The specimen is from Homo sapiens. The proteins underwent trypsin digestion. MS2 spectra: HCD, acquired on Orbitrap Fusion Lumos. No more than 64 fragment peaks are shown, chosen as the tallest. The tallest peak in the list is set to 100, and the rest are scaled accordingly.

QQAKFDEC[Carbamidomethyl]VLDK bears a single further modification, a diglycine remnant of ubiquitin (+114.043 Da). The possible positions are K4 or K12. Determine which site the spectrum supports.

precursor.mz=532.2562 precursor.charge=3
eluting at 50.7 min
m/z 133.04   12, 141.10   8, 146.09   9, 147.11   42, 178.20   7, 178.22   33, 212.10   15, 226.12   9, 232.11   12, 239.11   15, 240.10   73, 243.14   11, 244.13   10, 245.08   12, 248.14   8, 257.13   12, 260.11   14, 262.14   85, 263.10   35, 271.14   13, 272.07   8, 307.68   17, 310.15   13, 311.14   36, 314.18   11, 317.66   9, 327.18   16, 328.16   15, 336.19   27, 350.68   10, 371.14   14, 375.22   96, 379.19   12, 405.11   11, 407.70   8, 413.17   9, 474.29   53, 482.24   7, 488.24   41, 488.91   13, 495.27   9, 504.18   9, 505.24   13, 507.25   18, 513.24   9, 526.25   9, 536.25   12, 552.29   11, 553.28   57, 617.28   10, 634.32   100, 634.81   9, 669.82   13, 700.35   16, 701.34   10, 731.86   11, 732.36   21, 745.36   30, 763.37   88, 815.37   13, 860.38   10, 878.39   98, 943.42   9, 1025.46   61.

The signal assigned to y3+ at 375.22, y5+ at 634.32 and y7+ at 878.39 is compatible with K4 and not with K12. The answer is K4, corresponding to QQAK[GG]FDEC[Carbamidomethyl]VLDK.

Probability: 0.99
Labelled peaks: y1+ = 147.11 | y2+ = 262.14 | y3+ = 375.22 | y4+ = 474.29 | y5+ = 634.32 | y5++ = 317.66 | y6+ = 763.37 | y7+ = 878.39 | y8+ = 1025.46 | y8++ = 513.24 | y10++ = 669.82 | b2+ = 257.13 | b3+ = 328.16 | y2-H2O+ = 244.13 | y6-H2O+ = 745.36 | y7-H2O+ = 860.38 | b2-H2O+ = 239.11 | b2-NH3+ = 240.10 | b3-H2O+ = 310.15 | b3-NH3+ = 311.14 | b4-H2O+ = 552.29 | b4-NH3+ = 553.28 | b5-NH3+ = 700.35 | b5-NH3++ = 350.68 | b6-NH3+ = 815.37 | b6-H2O++ = 407.70 | b7-H2O+ = 943.42 | precursor-H2O+++ = 526.25 | int. C[Carbamidomethyl]V-CO = 232.11 | int. DE = 245.08 | int. C[Carbamidomethyl]V = 260.11 | int. FD = 263.10 | int. AK[GG] = 314.18 | int. DEC[Carbamidomethyl] = 405.11 | int. DEC[Carbamidomethyl]V = 504.18 | int. K[GG]FD = 505.24 | immonium C(cam) = 133.04